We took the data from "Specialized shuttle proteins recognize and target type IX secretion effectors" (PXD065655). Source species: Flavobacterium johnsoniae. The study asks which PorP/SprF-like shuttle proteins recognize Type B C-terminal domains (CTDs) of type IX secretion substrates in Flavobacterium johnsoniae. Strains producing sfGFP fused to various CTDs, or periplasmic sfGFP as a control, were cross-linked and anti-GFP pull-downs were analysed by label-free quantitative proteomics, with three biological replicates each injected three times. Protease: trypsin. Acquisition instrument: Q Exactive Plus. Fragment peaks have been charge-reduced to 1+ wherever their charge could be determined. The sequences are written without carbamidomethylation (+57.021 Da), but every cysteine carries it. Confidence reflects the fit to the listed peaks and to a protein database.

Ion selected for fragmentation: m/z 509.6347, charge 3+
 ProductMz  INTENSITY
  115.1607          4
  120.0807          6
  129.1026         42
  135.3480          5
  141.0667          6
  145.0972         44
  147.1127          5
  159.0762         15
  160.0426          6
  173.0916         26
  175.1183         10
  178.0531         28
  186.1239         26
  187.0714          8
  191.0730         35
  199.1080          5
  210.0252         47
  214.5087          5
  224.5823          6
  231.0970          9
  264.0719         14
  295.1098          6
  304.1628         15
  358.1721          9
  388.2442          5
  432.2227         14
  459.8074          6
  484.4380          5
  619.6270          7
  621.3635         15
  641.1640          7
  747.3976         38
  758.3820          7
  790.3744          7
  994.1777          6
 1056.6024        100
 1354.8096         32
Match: TAIGKPLVSEEVRK
Confidence: high
Calculated mass: 1525.8828 Da | Mass error: -0.3 ppm | Explained intensity: 52% | Cleavages seen: 5 of 13 | Organism: Flavobacterium johnsoniae | Measured neutral mass: 1525.882 Da | Residues whose order the peaks leave open: T1-A2, G4-K5, P6-V8, S9-R13
Fragment ions:
1056.6024 y9
145.0972 a2
129.1026 y1-H2O
747.3976 y6
1354.8096 y12
186.1239 int. GK
173.0916 b2
621.3635 y11++
147.1127 y1